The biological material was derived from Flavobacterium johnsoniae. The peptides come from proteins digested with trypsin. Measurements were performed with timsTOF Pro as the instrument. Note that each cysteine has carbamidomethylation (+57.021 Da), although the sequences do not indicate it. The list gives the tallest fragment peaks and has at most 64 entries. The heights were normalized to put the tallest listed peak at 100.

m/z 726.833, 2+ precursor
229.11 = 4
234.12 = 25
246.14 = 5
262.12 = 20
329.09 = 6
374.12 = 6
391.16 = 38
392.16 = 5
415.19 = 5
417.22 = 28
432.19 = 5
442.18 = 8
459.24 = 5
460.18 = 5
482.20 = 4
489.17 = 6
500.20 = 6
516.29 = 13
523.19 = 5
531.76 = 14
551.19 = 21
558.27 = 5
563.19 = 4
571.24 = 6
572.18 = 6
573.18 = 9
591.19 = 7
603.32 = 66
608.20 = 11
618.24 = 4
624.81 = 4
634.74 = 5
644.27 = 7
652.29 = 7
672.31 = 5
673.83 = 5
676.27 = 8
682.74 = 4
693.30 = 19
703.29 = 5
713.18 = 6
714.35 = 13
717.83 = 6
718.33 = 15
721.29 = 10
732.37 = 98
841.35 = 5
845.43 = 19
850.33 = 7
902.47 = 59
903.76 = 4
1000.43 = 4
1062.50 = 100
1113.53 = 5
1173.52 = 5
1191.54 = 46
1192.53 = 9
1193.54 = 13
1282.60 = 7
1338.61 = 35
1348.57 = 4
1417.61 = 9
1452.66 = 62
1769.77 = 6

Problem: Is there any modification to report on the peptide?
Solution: No reportable modification.

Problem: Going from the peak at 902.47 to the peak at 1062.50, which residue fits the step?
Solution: Delta = 160.03; match: cysteine (C) with carbamidomethylation (residue mass 160.03).

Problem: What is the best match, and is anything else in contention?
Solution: NFECGIESVGNAR
Assignment confidence: very high, 99%

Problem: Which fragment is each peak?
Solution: 234.12 is a2; 262.12 is b2; 391.16 is b3; 417.22 is y4; 460.18 is internal ECGI; 516.29 is y5; 531.76 is y10^2; 551.19 is b4; 591.19 is b5-17; 603.32 is y6; 608.20 is b5; 693.30 is a6; 703.29 is b6-18; 714.35 is y7-18; 717.83 is prec-18^2; 718.33 is prec-17^2; 721.29 is b6; 732.37 is y7; 845.43 is y8; 850.33 is b7; 902.47 is y9; 1062.50 is y10; 1173.52 is y11-18; 1191.54 is y11; 1338.61 is y12; 1452.66 is prec

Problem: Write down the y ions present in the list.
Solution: y4, y5, y6, y7, y8, y9, y10, y11 and y12.